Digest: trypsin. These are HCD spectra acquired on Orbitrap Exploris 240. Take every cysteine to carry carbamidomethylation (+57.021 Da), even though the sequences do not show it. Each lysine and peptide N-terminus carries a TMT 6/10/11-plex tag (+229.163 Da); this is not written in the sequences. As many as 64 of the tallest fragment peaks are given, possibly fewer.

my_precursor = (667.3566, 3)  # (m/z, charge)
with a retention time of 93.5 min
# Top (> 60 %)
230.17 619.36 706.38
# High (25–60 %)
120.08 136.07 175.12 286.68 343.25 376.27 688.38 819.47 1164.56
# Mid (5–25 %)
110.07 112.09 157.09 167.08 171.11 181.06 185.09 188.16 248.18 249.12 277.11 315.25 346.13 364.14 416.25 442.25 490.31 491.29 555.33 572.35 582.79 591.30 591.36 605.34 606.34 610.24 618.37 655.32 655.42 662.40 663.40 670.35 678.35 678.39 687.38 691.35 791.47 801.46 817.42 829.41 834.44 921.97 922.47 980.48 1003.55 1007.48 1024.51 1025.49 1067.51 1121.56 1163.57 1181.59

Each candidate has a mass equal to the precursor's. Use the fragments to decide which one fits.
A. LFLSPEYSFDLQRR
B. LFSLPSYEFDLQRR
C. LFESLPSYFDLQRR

C; LFESLPSYFDLQRR. b and y ions that find a matching peak: 8 for A, 8 for B and 15 for C.

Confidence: 99%
Annotated peaks: [(112.09, "imm. R-NH3"), (120.08, "imm. F"), (136.07, "imm. Y"), (157.09, "internal PS-CO"), (167.08, "internal PS-H2O"), (175.12, "y1"), (185.09, "internal PS"), (230.17, "intact tag"), (249.12, "internal FE-CO"), (277.11, "internal FE"), (286.68, "y4 2+"), (315.25, "a1"), (343.25, "b1"), (346.13, "internal FES-H2O"), (364.14, "internal FES"), (442.25, "y3-NH3"), (490.31, "b2"), (555.33, "y4-NH3"), (572.35, "y4"), (582.79, "y9-NH3 2+"), (591.30, "y9 2+"), (591.36, "a3"), (610.24, "internal PSYFD"), (619.36, "b3"), (670.35, "y5-NH3"), (678.39, "a4"), (687.38, "y5"), (688.38, "b4-H2O"), (691.35, "y11 2+"), (706.38, "b4"), (791.47, "a5"), (801.46, "b5-H2O"), (817.42, "y6-NH3"), (819.47, "b5"), (829.41, "y13 2+"), (834.44, "y6"), (980.48, "y7-NH3"), (1003.55, "b7"), (1067.51, "y8-NH3"), (1163.57, "y9-H2O"), (1164.56, "y9-NH3"), (1181.59, "y9")]